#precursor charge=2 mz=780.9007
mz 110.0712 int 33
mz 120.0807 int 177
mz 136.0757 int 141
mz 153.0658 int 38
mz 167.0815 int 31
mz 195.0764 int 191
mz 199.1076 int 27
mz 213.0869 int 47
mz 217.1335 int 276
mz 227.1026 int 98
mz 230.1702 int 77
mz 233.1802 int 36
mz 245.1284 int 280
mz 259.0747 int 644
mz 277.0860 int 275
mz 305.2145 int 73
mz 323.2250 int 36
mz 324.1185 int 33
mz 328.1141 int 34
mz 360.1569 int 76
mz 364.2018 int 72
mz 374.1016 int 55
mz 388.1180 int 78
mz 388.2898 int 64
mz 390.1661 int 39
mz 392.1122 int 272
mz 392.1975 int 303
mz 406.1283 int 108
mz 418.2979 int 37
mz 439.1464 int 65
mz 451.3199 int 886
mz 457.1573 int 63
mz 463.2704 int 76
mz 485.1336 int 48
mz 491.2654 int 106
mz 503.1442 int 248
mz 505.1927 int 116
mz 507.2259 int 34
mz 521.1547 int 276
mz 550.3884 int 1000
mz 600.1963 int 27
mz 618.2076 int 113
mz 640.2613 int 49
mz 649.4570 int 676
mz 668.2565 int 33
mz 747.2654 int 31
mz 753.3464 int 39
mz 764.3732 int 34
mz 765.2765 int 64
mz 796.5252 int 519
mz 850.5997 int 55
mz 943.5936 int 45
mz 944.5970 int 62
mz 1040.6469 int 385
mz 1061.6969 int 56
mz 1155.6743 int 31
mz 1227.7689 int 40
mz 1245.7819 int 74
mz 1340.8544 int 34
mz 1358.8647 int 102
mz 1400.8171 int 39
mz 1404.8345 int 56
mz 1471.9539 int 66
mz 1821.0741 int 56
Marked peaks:
- y1, 451.3199
- y2, 550.3884
- y3, 649.4570
- y4, 796.5252
- y5, 943.5936
- y6, 1040.6469
- y7, 1155.6743
- b2, 277.0860
- b3, 406.1283
- b4, 521.1547
- b5, 618.2076
- b6, 765.2765
- b2-CH4SO, 213.0869
- b2-H2O, 259.0747
- b3-H2O, 388.1180
- b4-CH4SO, 457.1573
- b4-H2O, 503.1442
- b5-H2O, 600.1963
- b6-H2O, 747.2654
- internal PF-CO, 217.1335
- internal PF, 245.1284
- internal DPF, 360.1569
- internal M[Oxidation]ED-H2O, 374.1016
- internal M[Oxidation]ED, 392.1122
- internal PFF, 392.1975
- internal PFFV, 491.2654
- internal DPFF, 507.2259
- imm F, 120.0807
- tag ion, 305.2145
What it could be: {"[Acetyl]-SM[Oxidation]EDPFFVVK[TMTpro]": 0.99}
Modifications: acetylation on the N-terminus, oxidation on M2 and a TMTpro tag on K10; Formula: C66[13C]7H110N12[15N]2O21S; Explained intensity: 77%; Cleavages seen: 8 of 9; Protein match: Syntaxin-6 (Stx6, Q63635); Organism: Rattus norvegicus

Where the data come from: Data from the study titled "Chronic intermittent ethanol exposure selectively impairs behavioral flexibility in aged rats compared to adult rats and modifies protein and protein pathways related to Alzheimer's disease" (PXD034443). The sample was sourced from Rattus norvegicus. Conditions of this sample: material: hippocampus; time: young adult (8 weeks old at start); tmt mix: ethanol gavage and water gavage rats; fraction: 18. The protein sample was treated with trypsin for digestion. The measurements were made on Q Exactive HF.